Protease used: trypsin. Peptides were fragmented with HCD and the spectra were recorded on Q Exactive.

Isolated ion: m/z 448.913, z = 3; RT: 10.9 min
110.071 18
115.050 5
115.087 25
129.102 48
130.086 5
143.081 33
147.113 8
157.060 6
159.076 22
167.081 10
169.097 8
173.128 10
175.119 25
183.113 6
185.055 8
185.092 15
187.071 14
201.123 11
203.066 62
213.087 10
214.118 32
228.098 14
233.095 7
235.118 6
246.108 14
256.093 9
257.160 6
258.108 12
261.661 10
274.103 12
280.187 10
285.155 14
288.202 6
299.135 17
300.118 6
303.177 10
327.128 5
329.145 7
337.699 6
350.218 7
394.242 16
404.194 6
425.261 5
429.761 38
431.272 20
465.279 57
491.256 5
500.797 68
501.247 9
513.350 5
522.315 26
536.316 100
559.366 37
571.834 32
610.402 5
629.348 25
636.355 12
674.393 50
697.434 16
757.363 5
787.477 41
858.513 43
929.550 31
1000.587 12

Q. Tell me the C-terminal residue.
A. R, arginine.

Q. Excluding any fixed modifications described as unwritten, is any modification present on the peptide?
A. Yes, specifically deamidation on N2.

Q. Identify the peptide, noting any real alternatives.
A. SN(deam)AAAAALDKKQR
Match confidence: secure, 99%

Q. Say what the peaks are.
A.
115.09,internal AA-28
143.08,internal AA
159.08,internal N(deam)A-28
175.12,y1
185.06,b2-18
187.07,internal N(deam)A
203.07,b2
214.12,internal AAA
246.11,a3
256.09,b3-18
257.16,internal KQ
258.11,internal N(deam)AA
274.10,b3
280.19,y4^2
285.16,internal AAAA
303.18,y2
327.13,b4-18
329.15,internal N(deam)AAA
337.70,y5^2
394.24,y6^2
429.76,y7^2
431.27,y3
465.28,y8^2
500.80,y9^2
536.32,y10^2
559.37,y4
571.83,y11^2
629.35,y12^2
674.39,y5
787.48,y6
858.51,y7
929.55,y8
1000.59,y9

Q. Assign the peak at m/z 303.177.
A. Identity of m/z 303.177: y2 - the last 2 residues (QR), charge 1+.

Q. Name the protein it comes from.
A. Myosin-6 (MYH6, P13533), residues 1437 to 1449; it is shared, with other genes numbering 1.

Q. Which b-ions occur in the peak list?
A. b2 and b3.